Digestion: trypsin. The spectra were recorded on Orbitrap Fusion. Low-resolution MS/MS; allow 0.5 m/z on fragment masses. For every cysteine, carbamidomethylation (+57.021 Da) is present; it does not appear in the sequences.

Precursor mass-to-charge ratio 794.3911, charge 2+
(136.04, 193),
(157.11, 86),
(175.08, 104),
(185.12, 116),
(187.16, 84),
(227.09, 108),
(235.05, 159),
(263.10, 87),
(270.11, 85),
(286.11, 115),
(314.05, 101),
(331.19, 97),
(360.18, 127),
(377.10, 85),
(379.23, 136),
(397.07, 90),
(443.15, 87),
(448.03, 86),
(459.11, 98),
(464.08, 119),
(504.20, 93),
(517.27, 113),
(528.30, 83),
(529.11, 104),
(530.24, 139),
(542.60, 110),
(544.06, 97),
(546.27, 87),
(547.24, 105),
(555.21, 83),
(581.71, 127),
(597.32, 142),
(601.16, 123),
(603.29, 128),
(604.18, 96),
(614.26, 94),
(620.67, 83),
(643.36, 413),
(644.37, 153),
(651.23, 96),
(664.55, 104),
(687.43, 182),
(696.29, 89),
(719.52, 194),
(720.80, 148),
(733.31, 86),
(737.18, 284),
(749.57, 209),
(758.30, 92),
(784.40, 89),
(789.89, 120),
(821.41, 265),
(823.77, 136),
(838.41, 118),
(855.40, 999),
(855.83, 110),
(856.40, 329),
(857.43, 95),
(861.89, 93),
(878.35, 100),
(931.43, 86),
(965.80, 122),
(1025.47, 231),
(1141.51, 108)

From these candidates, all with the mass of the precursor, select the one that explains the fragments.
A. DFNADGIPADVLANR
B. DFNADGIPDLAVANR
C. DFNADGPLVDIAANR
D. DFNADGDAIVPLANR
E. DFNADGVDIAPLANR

DFNADGIPDLAVANR, candidate B.

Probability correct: 99%
Matched peaks: y1-18 157.11, y1 175.08, a2 235.05, b2 263.10, y3 360.18, b3 377.10, b4 448.03, y4 459.11, y5 530.24, y6 643.36, y6 13C 644.37, b7 733.31, y7 758.30, y8-17 838.41, y8 855.40, y10 1025.47